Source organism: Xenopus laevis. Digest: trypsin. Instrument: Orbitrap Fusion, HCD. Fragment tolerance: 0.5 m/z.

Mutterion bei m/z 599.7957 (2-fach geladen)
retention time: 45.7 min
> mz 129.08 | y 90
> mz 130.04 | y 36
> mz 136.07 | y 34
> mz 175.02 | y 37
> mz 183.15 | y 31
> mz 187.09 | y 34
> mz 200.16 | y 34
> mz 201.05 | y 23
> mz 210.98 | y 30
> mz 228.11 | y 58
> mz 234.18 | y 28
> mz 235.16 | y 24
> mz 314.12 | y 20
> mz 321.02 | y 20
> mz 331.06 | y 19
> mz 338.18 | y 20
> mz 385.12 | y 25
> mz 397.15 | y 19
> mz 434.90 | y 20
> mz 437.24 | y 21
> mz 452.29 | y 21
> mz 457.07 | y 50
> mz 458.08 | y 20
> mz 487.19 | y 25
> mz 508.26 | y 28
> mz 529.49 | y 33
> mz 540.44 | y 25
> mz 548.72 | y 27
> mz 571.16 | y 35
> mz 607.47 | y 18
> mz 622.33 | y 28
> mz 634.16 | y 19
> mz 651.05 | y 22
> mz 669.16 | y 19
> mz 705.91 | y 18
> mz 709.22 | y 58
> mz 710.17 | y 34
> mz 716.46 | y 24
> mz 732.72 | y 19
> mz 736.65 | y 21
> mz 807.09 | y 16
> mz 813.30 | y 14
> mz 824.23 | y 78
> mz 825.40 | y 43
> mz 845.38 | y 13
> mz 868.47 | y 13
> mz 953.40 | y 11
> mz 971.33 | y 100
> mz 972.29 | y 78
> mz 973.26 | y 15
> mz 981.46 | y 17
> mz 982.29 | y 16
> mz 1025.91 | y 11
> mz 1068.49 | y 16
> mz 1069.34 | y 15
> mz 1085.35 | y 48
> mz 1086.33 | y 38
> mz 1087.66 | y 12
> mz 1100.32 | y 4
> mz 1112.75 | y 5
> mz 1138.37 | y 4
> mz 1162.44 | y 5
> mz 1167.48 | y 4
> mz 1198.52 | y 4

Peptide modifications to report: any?
None.

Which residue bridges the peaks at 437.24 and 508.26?
The residue mass of alanine (A) is 71.04, which matches the gap of 71.02.

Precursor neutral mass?
1197.577 Da. Working: subtract the proton mass 1.00728 from the m/z, then multiply by 2.

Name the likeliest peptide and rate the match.
INFDSNAVYR - secure, 99%

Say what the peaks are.
y8 971.33; y7 824.23; y8 isotope 972.29; y6 709.22; b2 228.11; y9 1085.35; y7 isotope 825.40; y9 isotope 1086.33; y1 175.02; a2 200.16; y6 isotope 710.17; imm(Y) 136.07; b2-NH3 210.98; y5 622.33; y4 508.26; y3 437.24; y2 338.18; y2-NH3 321.02; y8-H2O 953.40

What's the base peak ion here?
m/z 971.33 is labelled y8, which refers to the last 8 residues (FDSNAVYR), charge 1+.

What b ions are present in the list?
b2.

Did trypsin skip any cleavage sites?
The peptide contains none.